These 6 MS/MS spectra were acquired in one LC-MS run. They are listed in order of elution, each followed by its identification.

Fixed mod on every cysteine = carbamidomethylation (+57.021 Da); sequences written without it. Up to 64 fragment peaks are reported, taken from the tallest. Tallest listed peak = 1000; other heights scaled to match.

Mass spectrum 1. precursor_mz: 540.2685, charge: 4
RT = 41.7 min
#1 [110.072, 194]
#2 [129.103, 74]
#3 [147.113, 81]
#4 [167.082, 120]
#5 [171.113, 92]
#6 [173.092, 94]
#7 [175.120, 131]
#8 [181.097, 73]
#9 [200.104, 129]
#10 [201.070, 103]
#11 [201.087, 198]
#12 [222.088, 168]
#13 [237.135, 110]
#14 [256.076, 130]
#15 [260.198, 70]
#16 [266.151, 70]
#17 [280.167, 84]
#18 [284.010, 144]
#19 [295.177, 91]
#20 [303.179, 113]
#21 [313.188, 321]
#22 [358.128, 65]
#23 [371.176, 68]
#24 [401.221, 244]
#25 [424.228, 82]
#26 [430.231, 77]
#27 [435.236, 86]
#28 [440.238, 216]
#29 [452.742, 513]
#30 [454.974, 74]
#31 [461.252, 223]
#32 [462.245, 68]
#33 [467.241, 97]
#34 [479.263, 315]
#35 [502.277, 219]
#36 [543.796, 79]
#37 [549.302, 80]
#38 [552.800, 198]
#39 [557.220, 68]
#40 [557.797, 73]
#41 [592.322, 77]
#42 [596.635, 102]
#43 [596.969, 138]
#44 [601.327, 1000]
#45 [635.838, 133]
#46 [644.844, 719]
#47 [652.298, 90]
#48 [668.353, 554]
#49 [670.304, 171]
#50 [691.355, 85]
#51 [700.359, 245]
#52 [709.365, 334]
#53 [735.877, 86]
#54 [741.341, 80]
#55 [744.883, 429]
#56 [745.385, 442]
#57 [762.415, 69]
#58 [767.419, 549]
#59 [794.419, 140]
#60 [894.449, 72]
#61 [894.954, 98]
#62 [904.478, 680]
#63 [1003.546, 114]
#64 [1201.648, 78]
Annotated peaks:
y1+ +R	175.120
y2+ +Q	303.179
y3+ +H	440.238
y5+ +EV	668.353
y6+ +V	767.419
y7+ +H	904.478
y7++	452.742
y8+ +V	1003.546
y8++	502.277
y9++ +T	552.800
y10+ +P	1201.648
y10++	601.327
y10+++	401.221
y11++ +S	644.844
y11+++	430.231
y12++ +E	709.365
y13++ +A	744.883
y14++ +V	794.419
b2+ +QA	200.104
b3+ +L	313.188
b14++	745.385
y9-H2O++	543.796
y10-H2O++	592.322
y11-H2O++	635.838
y12-H2O++	700.359
y13-H2O++	735.877
b3-H2O+	295.177
int(VA)	171.113
int(AE-CO)	173.092
int(AE)	201.087
int(VH)	237.135
int(LPC)	371.176
int(PTVH)	435.236
imm(H)	110.072
Peptide matches:
  QALPCVAESPTVHVEVHQR via the M+1 peak [strong]
Monoisotopic mass: 2156.0797 Da; Residues the ladder does not order: Q1-A2, P4-C5, E15-V16

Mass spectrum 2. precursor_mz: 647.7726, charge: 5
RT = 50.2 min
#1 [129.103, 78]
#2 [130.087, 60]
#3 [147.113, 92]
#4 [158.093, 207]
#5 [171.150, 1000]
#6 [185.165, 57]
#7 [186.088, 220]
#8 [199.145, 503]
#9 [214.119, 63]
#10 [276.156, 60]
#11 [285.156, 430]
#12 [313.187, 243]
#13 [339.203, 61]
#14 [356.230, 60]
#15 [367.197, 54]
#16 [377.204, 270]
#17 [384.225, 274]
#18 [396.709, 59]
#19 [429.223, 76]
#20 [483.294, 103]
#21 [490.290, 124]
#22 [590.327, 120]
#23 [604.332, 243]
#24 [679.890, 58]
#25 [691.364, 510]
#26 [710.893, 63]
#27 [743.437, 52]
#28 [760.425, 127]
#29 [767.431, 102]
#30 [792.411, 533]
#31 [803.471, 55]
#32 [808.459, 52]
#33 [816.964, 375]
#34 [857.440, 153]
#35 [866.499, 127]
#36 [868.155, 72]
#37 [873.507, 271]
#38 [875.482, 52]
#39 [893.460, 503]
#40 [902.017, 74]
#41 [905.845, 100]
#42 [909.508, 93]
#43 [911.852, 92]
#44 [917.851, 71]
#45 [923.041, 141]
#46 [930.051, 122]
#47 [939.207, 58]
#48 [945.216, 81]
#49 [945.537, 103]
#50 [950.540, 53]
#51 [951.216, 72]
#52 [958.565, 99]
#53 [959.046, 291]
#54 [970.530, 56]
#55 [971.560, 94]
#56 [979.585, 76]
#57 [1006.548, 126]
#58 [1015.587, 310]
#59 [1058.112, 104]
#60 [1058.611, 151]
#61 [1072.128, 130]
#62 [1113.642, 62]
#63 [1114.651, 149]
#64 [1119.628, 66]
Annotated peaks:
y1+ +K	147.113
y2+ +E	276.156
y3+ +T	377.204
y4+ +I	490.290
y5+ +N	604.332
y6+ +S	691.364
y7+ +T	792.411
y7++	396.709
y8+ +T	893.460
y9+ +L	1006.548
y10+ +I	1119.628
y24+++	917.851
b2+ +VV	199.145
b3+ +N	313.187
b4+ +A	384.225
b5+ +V	483.294
b16++	902.017
b17++ +N	959.046
b19++ +VV	1058.112
b20++ +I	1114.651
b20+++	743.437
y1-H2O+	129.103
y1-NH3+	130.087
b4-NH3+	367.197
b8-NH3+	808.459
a2+	171.150
a4+	356.230
int(NA-CO)	158.093
int(NA)	186.088
int(VN)	214.119
int(VNA)	285.156
b19++ isotope	1058.611
Peptide matches:
  VVNAVLTQIDQIKRHSNVVILTTSNITEK via the M+1 peak [strong]
Monoisotopic mass: 3232.8143 Da; Residues the ladder does not order: L6-S16

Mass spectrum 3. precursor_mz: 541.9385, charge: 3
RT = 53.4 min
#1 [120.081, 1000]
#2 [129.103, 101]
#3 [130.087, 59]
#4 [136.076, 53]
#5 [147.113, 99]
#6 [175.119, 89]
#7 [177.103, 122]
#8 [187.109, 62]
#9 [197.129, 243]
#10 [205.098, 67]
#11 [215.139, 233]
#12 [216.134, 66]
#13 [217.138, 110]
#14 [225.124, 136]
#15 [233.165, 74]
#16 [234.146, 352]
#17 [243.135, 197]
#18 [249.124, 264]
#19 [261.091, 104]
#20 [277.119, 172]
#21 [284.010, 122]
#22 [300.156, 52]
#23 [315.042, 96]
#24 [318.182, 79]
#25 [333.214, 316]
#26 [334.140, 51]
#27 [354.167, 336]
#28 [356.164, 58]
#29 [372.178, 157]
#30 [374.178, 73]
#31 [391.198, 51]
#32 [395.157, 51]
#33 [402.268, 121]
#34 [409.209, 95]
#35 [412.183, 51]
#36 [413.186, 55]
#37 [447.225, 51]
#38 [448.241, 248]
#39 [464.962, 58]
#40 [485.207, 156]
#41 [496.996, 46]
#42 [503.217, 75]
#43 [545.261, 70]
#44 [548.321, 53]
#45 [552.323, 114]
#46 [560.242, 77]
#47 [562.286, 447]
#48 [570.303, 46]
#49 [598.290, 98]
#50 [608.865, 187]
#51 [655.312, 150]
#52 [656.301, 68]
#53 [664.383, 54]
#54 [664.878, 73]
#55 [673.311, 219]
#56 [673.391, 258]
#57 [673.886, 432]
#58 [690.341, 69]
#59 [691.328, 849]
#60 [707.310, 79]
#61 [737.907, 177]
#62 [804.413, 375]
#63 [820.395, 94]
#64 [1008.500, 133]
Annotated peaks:
y1+ +K	147.113
y2+ +S	234.146
y3+ +V	333.214
y4+ +N(+0.98)	448.241
y5+ +N	562.286
y6+ +E	691.328
y7+ +I	804.413
y9+ +GF	1008.500
b2+ +EL	243.135
b3+ +E	372.178
b4+ +M	503.217
b7+ +IGF	820.395
y1-H2O+	129.103
y1-NH3+	130.087
y2-H2O+	216.134
y5-NH3+	545.261
b2-H2O+	225.124
b3-H2O+	354.167
b4-H2O+	485.207
b5-H2O+	598.290
b6-H2O+	655.312
a2+	215.139
int(GF-CO)	177.103
int(VS)	187.109
int(GF)	205.098
int(EM)	261.091
int(IGF)	318.182
int(LEM-H2O)	356.164
int(LEM)	374.178
int(GFIE)	447.225
imm(F)	120.081
Peptide matches:
  ELEMIGFIENN(+0.98)VSK [strong]
Monoisotopic mass: 1622.7862 Da; Residues the ladder does not order: E1-L2, G6-F7

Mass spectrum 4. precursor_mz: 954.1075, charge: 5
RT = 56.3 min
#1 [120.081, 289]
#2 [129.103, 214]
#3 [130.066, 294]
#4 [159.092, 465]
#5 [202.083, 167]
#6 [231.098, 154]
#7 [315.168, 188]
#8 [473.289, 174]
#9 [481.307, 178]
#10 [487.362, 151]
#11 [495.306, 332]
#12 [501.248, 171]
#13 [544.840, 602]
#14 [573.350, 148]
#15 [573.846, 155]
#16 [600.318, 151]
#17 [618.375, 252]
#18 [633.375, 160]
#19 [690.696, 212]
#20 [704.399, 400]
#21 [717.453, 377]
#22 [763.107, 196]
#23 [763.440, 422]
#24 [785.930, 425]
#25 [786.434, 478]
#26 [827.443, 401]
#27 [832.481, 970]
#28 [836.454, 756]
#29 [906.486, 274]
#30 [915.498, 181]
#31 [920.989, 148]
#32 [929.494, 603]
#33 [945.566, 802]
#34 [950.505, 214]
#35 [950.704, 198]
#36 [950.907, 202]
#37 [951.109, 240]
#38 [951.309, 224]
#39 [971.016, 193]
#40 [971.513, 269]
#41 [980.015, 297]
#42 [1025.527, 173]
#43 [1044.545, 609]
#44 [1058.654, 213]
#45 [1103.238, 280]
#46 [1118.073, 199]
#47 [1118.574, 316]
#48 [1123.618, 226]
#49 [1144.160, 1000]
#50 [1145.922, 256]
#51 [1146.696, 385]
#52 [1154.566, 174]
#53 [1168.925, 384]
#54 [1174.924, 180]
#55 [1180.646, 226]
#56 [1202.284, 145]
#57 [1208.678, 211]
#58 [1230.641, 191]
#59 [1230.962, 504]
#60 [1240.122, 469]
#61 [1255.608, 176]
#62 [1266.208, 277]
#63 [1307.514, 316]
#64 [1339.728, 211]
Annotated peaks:
y4+	487.362
y6+ +TE	717.453
y7+ +D	832.481
y8+ +I	945.566
y8++	473.289
y9+ +I	1058.654
y10++ +S	573.350
y20++	1144.160
y20+++	763.107
y21++ +E	1208.678
y23++ +FD	1339.728
b8++	495.306
b9++ +V	544.840
b10++ +F	618.375
b12++ +GD	704.399
b13++ +Y	785.930
b14++ +T	836.454
b15++ +W	929.494
b16++ +T	980.015
b17++ +E	1044.545
b18++ +F	1118.073
y1-H2O+	129.103
b14-H2O++	827.443
b15-NH3++	920.989
b16-H2O++	971.016
b16-NH3++	971.513
prec-NH3^5	950.505
int(TE)	231.098
int(VQS)	315.168
imm(F)	120.081
imm(W)	159.092
y10++ isotope	573.846
y20+++ isotope	763.440
b13++ isotope	786.434
prec-NH3^5 isotope	950.704
prec-NH3^5 2nd isotope	950.907
prec-NH3^5 3rd isotope	951.109
b18++ isotope	1118.574
Peptide matches:
  KLLNRHNIVFGDYTWTEFDEPFLTRNVQSVSIIDTELKVK via the M+1 peak [strong]
Monoisotopic mass: 4764.4915 Da; Residues the ladder does not order: K1-I8, G11-D12, P21-V30, T35-E36, L37-K40

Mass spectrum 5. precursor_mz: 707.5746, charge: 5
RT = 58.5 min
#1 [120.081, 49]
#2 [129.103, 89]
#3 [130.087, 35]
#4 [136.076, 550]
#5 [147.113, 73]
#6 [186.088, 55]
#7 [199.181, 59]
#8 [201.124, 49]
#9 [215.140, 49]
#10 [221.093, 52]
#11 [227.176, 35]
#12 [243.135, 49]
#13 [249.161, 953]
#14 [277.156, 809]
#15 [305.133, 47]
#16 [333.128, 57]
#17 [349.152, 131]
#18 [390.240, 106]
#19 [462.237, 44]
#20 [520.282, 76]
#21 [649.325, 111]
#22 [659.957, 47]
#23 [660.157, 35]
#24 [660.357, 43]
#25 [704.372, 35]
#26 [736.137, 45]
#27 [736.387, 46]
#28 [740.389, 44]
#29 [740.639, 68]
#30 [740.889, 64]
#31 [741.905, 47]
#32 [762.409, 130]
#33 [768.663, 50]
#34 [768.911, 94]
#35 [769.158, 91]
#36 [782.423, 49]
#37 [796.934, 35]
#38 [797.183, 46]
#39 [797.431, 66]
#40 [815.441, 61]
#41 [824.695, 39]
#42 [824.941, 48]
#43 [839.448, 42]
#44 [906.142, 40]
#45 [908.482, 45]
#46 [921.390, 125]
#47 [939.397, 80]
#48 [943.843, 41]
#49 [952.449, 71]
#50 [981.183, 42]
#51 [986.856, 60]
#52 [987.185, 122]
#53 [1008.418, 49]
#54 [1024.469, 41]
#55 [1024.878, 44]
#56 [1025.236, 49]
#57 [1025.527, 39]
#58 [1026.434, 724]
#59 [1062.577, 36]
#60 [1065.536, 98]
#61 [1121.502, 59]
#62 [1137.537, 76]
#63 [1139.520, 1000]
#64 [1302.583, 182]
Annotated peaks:
y1+ +K	147.113
y6+	782.423
y13++	741.905
y14++ +F	815.441
y15++ +W	908.482
y23+++	906.142
y24+++ +I	943.843
y25+++ +E	986.856
b2+ +YG	221.093
b3+ +Q	349.152
b4+ +L	462.237
y1-H2O+	129.103
y1-NH3+	130.087
imm(F)	120.081
imm(Y)	136.076
y25+++ isotope	987.185
Peptide matches:
  YGQLIEINSHSLFSKWFSESGKLVTKMFQK via the M+1 peak [strong]
Monoisotopic mass: 3531.8224 Da; Residues the ladder does not order: Y1-G2, N8-K15, S18-V24, T25-Q29

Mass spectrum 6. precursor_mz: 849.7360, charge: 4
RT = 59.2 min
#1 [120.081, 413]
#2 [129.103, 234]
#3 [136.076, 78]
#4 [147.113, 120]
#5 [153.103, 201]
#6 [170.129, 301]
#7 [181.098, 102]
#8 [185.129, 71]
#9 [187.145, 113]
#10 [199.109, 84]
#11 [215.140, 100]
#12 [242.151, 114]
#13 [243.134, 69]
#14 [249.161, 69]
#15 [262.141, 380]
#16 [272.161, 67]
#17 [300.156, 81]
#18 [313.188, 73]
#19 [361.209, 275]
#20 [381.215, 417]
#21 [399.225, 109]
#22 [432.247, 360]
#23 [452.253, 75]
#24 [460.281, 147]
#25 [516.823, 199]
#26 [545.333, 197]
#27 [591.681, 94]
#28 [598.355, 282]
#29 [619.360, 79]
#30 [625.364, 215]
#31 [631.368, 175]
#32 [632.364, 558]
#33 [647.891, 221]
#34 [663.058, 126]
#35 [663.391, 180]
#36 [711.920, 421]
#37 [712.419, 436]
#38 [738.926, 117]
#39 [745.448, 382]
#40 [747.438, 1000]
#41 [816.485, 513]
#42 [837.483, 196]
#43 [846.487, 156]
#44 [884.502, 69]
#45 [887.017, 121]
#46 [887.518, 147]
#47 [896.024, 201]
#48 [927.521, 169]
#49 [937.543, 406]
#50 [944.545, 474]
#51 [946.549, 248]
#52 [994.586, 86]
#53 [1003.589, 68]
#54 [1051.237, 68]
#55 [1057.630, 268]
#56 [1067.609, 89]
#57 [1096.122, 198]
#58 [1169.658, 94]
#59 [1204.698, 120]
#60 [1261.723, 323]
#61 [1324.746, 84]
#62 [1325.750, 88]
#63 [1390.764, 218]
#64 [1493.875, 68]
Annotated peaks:
y1+ +K	147.113
y2+ +D	262.141
y3+ +V	361.209
y4+ +A	432.247
y5+ +L	545.333
y6+ +S	632.364
y7+ +L	745.448
y8+ +A	816.485
y9+ +Q	944.545
y10+ +L	1057.630
y11+ +F	1204.698
y12+ +G	1261.723
y12++	631.368
y13+ +E	1390.764
b18++	1003.589
b24+++	884.502
y1-H2O+	129.103
y9-NH3+	927.521
b13-H2O++	738.926
b16-H2O++	887.518
b18-H2O++	994.586
int(PT-H2O)	181.098
int(LA)	185.129
int(TI-CO)	187.145
int(PT)	199.109
int(TI)	215.140
int(LQ)	242.151
int(IE)	243.134
int(ALS)	272.161
int(IEG)	300.156
int(LQA)	313.188
int(PTVT)	399.225
imm(F)	120.081
imm(Y)	136.076
Peptide matches:
  (+42.01)-KLPFLAHALYVQAPTVTIEGFLQALSLAVDK [strong]
Monoisotopic mass: 3394.8905 Da; Residues the ladder does not order: K1-I18

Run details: Taxon: Homo sapiens. The protease used was trypsin. MS/MS fragmentation: HCD.